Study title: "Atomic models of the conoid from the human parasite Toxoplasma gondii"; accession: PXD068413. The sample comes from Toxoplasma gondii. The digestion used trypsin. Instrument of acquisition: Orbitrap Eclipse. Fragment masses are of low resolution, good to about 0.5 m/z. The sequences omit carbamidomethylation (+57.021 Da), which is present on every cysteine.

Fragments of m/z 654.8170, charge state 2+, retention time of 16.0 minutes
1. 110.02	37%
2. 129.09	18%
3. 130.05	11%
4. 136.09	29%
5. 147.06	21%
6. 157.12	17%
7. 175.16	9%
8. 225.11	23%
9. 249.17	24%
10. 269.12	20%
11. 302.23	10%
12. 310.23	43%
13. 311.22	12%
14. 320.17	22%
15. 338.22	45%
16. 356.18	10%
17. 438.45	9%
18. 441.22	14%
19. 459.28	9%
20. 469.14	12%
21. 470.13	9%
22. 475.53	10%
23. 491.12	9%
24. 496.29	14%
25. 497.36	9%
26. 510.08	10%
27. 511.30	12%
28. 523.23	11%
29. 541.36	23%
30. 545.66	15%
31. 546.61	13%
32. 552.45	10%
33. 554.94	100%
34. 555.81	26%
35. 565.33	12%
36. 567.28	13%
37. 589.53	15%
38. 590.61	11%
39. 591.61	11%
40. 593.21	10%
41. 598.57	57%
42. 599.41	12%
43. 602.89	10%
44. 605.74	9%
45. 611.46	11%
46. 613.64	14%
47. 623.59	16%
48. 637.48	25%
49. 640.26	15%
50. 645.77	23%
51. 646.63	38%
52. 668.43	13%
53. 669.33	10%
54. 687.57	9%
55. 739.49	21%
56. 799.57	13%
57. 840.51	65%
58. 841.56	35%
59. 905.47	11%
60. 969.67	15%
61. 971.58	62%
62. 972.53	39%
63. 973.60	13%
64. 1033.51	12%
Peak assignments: y1 +K = 147.06, y4 +GEY = 496.29, y5 +A = 567.28, y6 +T = 668.43, y7 +A = 739.49, y8 +T = 840.51, y9 +M = 971.58, y10^2+ +H = 554.94, y11^2+ +S = 598.57, b3 +ISH = 338.22, b4 +M = 469.14, b3-H2O = 320.17, a4 = 441.22, y2 or a3 = 310.23, precursor-H2O^2+ = 645.77, immonium H = 110.02, immonium Y = 136.09, y8 13C = 841.56, y9 13C = 972.53
Leading candidate: ISHMTATAGEYK
Match confidence: 0.99
Share of listed intensity explained: 52%
Bond coverage: 9 of 11
Precursor neutral mass: 1307.619 Da